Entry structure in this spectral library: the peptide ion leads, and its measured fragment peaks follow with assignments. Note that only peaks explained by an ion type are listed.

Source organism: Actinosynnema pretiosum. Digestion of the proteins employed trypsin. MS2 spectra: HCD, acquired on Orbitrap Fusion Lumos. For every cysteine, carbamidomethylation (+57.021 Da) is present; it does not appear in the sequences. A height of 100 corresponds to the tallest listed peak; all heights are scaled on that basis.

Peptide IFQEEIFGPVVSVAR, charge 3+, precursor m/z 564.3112
mass_to_charge 120.0806 | height 72 | annotation imm(F)
mass_to_charge 127.0856 | height 10 | annotation internal-GP-CO
mass_to_charge 155.0812 | height 18 | annotation internal-GP
mass_to_charge 158.0916 | height 8 | annotation y(1)-NH3+
mass_to_charge 159.1122 | height 6 | annotation internal-VS-CO
mass_to_charge 169.1335 | height 29 | annotation internal-PV-CO
mass_to_charge 175.1188 | height 31 | annotation y(1)+
mass_to_charge 187.1075 | height 8 | annotation internal-VS
mass_to_charge 197.1284 | height 16 | annotation internal-PV
mass_to_charge 229.1295 | height 18 | annotation y(2)-NH3+
mass_to_charge 233.1650 | height 19 | annotation a(2)+
mass_to_charge 241.0811 | height 13 | annotation internal-EE-H2O
mass_to_charge 246.1556 | height 11 | annotation y(2)+
mass_to_charge 254.1492 | height 12 | annotation internal-GPV
mass_to_charge 258.1073 | height 11 | annotation internal-QE
mass_to_charge 259.0898 | height 8 | annotation internal-EE
mass_to_charge 261.1582 | height 9 | annotation b(2)+
mass_to_charge 276.1338 | height 21 | annotation internal-FQ
mass_to_charge 345.2233 | height 11 | annotation y(3)+
mass_to_charge 354.1664 | height 6 | annotation internal-EEI-H2O
mass_to_charge 364.2265 | height 10 | annotation y(7)++
mass_to_charge 369.1404 | height 9 | annotation internal-QEE-H2O
mass_to_charge 372.1768 | height 11 | annotation internal-EEI
mass_to_charge 387.1508 | height 19 | annotation internal-QEE
mass_to_charge 389.2181 | height 9 | annotation b(3)+
mass_to_charge 405.1757 | height 9 | annotation internal-FQE
mass_to_charge 432.2556 | height 71 | annotation y(4)+
mass_to_charge 514.3023 | height 8 | annotation y(5)-NH3+
mass_to_charge 518.2607 | height 6 | annotation b(4)+
mass_to_charge 531.3242 | height 100 | annotation y(5)+
mass_to_charge 534.2181 | height 13 | annotation internal-FQEE
mass_to_charge 619.3087 | height 6 | annotation a(5)+
mass_to_charge 629.2935 | height 6 | annotation b(5)-H2O+
mass_to_charge 630.3938 | height 40 | annotation y(6)+
mass_to_charge 647.3015 | height 14 | annotation b(5)+
mass_to_charge 727.4459 | height 42 | annotation y(7)+
mass_to_charge 784.4682 | height 44 | annotation y(8)+
mass_to_charge 931.5335 | height 22 | annotation y(9)+
mass_to_charge 1044.6284 | height 6 | annotation y(10)+
Probability correct: 0.99

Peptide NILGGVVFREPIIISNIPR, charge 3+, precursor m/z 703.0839
mass_to_charge 120.0807 | height 6 | annotation imm(F)
mass_to_charge 175.1188 | height 10 | annotation y(1)+
mass_to_charge 200.1392 | height 100 | annotation a(2)+
mass_to_charge 211.1437 | height 4 | annotation internal-PI
mass_to_charge 214.1184 | height 7 | annotation internal-GGV
mass_to_charge 228.1339 | height 30 | annotation b(2)+
mass_to_charge 255.1448 | height 19 | annotation y(2)-NH3+
mass_to_charge 272.1713 | height 16 | annotation y(2)+
mass_to_charge 313.1866 | height 4 | annotation internal-GGVV
mass_to_charge 327.2030 | height 5 | annotation internal-LGGV
mass_to_charge 341.2169 | height 5 | annotation b(3)+
mass_to_charge 586.3318 | height 13 | annotation y(5)+
mass_to_charge 699.4144 | height 12 | annotation y(6)+
mass_to_charge 727.9316 | height 5 | annotation y(12)++
mass_to_charge 777.4626 | height 7 | annotation y(13)++
mass_to_charge 777.9614 | height 8 | annotation y(13)++ M+1
mass_to_charge 812.4979 | height 10 | annotation y(7)+
mass_to_charge 855.5089 | height 10 | annotation y(15)++
mass_to_charge 875.5034 | height 5 | annotation y(16)-NH3++
mass_to_charge 884.0175 | height 41 | annotation y(16)++
mass_to_charge 932.0461 | height 4 | annotation y(17)-NH3++
mass_to_charge 940.5606 | height 48 | annotation y(17)++
mass_to_charge 941.0591 | height 63 | annotation y(17)++ M+1
mass_to_charge 1022.6346 | height 30 | annotation y(9)+
mass_to_charge 1133.6599 | height 3 | annotation y(10)-H2O+
mass_to_charge 1151.6772 | height 12 | annotation y(10)+
mass_to_charge 1290.7589 | height 7 | annotation y(11)-NH3+
mass_to_charge 1437.8202 | height 9 | annotation y(12)-NH3+
Probability correct: 0.99